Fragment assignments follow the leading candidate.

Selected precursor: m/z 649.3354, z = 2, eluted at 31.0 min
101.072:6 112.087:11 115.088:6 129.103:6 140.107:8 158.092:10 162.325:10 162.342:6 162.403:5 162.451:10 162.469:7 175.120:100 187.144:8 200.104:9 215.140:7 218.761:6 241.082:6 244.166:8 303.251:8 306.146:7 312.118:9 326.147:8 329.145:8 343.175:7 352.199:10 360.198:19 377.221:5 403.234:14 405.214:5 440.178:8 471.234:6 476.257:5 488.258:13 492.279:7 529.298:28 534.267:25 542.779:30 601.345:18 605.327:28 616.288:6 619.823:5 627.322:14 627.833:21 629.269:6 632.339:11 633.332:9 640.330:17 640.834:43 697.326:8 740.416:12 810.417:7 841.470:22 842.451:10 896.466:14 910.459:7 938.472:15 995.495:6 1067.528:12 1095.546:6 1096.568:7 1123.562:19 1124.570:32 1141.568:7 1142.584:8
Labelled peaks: immonium Q at 101.07, immonium R-NH3 at 112.09, y1-NH3 at 158.09, y1 at 175.12, int. AQ at 200.10, b2 at 241.08, b3 at 312.12, int. EAQ at 329.15, y3-NH3 at 343.18, y3 at 360.20, b4 at 440.18, y4-NH3 at 471.23, y4 at 488.26, y9++ at 529.30, y5 at 601.35, prec-H2O++ at 640.33, b6 at 697.33, y6-NH3 at 740.42, b7 at 810.42, y7-NH3 at 841.47, b8 at 938.47, b9 at 995.50, b10 at 1123.56
Top hit: [-17.0265]-QEAQTRLQGQR
Confidence: 0.99
Next best: none found
Modifications: cyclisation to pyroglutamate on the N-terminus | Formula: C52H88N20O19 | From protein: Crk-like protein (CRKL, P46109) | Protein's organism: Homo sapiens | Observed mass: 1296.656 Da | Residues whose order the peaks leave open: Q1-E2, T5-R6

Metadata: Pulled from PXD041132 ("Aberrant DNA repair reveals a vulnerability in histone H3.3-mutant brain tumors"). Taxonomy: Homo sapiens. The peptides result from digestion with trypsin. Instrument: Q Exactive HF (fragmentation by HCD).